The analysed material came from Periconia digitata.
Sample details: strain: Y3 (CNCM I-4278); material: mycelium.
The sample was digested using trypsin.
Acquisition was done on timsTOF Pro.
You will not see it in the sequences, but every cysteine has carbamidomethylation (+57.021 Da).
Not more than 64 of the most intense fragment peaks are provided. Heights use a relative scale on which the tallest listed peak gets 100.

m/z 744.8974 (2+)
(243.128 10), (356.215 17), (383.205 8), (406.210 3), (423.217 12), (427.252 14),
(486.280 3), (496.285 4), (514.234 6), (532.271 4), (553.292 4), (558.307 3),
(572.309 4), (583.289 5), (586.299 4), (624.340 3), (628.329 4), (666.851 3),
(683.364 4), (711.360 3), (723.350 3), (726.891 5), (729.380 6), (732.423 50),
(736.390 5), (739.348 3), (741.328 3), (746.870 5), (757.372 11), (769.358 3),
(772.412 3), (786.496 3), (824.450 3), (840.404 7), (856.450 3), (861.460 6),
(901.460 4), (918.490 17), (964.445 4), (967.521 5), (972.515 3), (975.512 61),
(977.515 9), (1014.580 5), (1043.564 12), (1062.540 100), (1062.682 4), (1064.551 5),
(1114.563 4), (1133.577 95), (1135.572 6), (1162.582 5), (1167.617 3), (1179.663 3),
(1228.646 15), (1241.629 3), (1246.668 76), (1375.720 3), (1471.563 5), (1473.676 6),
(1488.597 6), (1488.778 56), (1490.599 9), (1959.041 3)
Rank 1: IEIASGGEPIVEFK (high)
Modifications: none | Elemental formula: C68H109N15O22 | Share of listed intensity explained: 73% | Backbone bonds with an ion: 10 of 13 | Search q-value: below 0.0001 | Protein match: Kinesin-like protein (PDIGIT_LOCUS3882, A0A9W4U9I1) | Location: 19-32 | Organism: Periconia digitata | Neutral mass: 1487.780 Da | Order taken from the database: P9-I10, E12-K14
Peak assignments: 423.22 [y3] | 732.42 [y6] | 861.46 [y7] | 918.49 [y8] | 975.51 [y9] | 1062.54 [y10] | 1133.58 [y11] | 1246.67 [y12] | 1375.72 [y13] | 356.22 [b3] | 427.25 [b4] | 628.33 [b7] | 757.37 [b8] | 967.52 [b10] | 901.46 [y8-NH3] | 1228.65 [y12-H2O] | 496.29 [b5-H2O] | 553.29 [b6-H2O] | 739.35 [b8-H2O] | 736.39 [precursor-NH3^2+] | 1488.78 [precursor]